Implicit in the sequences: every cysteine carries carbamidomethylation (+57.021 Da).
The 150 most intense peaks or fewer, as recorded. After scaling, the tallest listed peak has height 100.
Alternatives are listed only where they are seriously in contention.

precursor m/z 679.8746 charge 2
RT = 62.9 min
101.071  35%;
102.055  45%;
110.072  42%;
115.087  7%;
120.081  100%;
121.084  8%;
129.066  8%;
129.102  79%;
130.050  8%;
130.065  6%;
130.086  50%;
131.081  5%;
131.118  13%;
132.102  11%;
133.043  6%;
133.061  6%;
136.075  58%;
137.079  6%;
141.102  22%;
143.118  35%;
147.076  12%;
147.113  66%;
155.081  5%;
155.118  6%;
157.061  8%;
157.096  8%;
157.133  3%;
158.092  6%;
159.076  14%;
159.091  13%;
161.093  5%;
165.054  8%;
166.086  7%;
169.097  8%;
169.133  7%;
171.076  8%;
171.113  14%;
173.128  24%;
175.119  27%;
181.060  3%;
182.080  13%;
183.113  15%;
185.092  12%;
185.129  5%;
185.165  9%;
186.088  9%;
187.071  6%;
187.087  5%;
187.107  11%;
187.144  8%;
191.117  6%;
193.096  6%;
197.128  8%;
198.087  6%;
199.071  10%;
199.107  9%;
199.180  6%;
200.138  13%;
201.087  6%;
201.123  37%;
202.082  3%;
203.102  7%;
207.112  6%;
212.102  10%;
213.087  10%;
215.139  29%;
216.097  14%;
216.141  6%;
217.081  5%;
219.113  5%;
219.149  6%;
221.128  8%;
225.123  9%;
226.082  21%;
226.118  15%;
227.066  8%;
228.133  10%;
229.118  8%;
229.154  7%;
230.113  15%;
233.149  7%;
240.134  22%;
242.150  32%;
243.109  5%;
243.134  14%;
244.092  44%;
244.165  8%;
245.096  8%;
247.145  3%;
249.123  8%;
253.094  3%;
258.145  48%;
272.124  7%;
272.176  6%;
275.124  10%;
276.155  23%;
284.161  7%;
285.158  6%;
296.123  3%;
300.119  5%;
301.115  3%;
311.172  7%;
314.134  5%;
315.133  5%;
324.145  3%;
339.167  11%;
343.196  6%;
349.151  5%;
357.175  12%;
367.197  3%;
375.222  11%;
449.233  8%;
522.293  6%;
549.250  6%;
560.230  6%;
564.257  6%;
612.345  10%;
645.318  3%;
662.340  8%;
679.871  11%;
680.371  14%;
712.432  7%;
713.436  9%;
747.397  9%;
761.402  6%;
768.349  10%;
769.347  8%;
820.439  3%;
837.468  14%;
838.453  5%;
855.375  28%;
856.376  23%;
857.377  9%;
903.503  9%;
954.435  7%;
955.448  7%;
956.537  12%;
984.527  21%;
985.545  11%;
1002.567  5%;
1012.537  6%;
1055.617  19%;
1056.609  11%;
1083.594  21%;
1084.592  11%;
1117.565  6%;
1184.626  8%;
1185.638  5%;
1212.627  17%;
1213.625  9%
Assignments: 101.071 imm Q, 102.055 a1, 120.081 imm F, 121.084 imm F isotope, 129.102 y1-H2O, 130.086 y1-NH3, 147.113 y1, 216.097 a2, 226.082 b2-H2O, 227.066 b2-NH3, 244.092 b2, 245.096 b2 isotope, 258.145 y2-H2O, 276.155 y2, 339.167 b3-H2O, 357.175 b3, 375.222 y3, 522.293 y4, 612.345 b5, 679.871 p++, 680.371 p++ isotope, 747.397 y6, 820.439 b7-NH3, 903.503 y7, 984.527 b8, 985.545 y8-NH3, 1002.567 y8, 1083.594 b9, 1084.592 b9 isotope, 1212.627 b10, 1213.625 b10 isotope
Candidate peptides:
* ENLVRPQFVEK [0.99]
Modified residues: none
Backbone bonds with an ion: 8 of 10
Observed mass: 1357.735 Da

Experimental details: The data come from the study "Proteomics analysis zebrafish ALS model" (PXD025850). Biological source: Danio rerio. Enzymatic digestion was performed using trypsin. These spectra were measured on Q Exactive.